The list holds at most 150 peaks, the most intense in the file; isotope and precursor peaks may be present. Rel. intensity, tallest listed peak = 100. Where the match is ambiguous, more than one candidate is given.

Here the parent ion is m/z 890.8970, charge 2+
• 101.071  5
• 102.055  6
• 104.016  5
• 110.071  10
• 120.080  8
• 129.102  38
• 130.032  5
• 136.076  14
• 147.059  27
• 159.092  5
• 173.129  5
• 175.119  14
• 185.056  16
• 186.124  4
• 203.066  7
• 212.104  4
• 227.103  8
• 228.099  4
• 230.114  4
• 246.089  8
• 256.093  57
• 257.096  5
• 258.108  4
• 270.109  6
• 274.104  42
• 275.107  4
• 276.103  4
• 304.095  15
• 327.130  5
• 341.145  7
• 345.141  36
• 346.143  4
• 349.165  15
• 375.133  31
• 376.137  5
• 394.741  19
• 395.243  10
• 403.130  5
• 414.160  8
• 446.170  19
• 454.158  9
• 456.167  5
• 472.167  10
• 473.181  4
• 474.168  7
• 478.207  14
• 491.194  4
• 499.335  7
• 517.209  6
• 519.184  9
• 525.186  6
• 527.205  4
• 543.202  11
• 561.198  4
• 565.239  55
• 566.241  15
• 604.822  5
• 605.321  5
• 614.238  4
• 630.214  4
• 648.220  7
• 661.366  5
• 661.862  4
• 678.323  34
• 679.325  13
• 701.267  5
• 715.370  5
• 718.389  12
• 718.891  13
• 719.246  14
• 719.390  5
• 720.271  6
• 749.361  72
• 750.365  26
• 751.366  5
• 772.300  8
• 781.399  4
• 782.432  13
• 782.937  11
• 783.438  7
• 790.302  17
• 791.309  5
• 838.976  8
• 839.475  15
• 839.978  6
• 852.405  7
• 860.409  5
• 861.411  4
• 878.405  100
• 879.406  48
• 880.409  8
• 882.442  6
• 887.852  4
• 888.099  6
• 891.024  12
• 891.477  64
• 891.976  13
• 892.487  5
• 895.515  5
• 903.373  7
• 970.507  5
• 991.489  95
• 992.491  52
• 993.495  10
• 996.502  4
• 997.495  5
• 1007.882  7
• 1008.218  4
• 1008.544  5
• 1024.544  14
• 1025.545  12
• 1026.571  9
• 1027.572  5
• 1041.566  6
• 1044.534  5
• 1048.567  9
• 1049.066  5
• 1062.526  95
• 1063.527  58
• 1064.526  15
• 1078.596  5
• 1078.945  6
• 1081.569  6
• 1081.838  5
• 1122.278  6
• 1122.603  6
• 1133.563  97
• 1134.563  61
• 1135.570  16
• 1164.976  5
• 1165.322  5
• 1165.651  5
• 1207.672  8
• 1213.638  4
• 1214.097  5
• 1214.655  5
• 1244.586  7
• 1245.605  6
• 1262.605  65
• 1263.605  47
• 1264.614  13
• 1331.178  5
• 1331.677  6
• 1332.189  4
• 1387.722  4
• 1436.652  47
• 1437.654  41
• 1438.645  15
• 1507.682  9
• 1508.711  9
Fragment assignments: 102.055 imm. E, 175.119 y1, 185.056 b2-H2O, 203.066 b2, 212.104 SAA-H2O internal, 230.114 SAA internal, 246.089 AC[Propionamide] internal, 256.093 b3-H2O, 257.096 b3-H2O M+1, 274.104 b3, 275.107 b3 M+1, 276.103 C[Propionamide]E-CO internal, 304.095 C[Propionamide]E internal, 327.130 b4-H2O, 345.141 b4, 346.143 b4 M+1, 349.165 y3, 375.133 AC[Propionamide]E internal, 376.137 AC[Propionamide]E internal M+1, 446.170 AAC[Propionamide]E internal, 478.207 y4, 491.194 a5, 519.184 b5, 565.239 y5, 566.241 y5 M+1, 630.214 b6-H2O, 678.323 y6, 679.325 y6 M+1, 749.361 y7, 750.365 y7 M+1, 751.366 y7 M+2, 772.300 b8-H2O, 790.302 b8, 791.309 b8 M+1, 878.405 y8, 879.406 y8 M+1, 880.409 y8 M+2, 991.489 y9, 992.491 y9 M+1, 993.495 y9 M+2, 1062.526 y10, 1063.527 y10 M+1, 1064.526 y10 M+2, 1133.563 y11, 1134.563 y11 M+1, 1135.570 y11 M+2, 1244.586 y12-H2O, 1262.605 y12, 1263.605 y12 M+1, 1264.614 y12 M+2, 1436.652 y13, 1437.654 y13 M+1, 1507.682 y14
Peptide matches:
1) DSAAC[Propionamide]EAALEALSECAR (very likely)
PTMs: propionamide on C5
Calculated mass: 1779.7767 Da
Bonds covered: 14 of 16
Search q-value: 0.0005
Protein match: methylmalonyl-CoA mutase (Amuc_1983, B2UNS8)
Measured neutral mass: 1779.779 Da

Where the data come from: Species of origin: Akkermansia muciniphila ATCC BAA-835. The enzyme used for digestion was trypsin. Peptides were fragmented with HCD and the spectra were recorded on Orbitrap Exploris 480.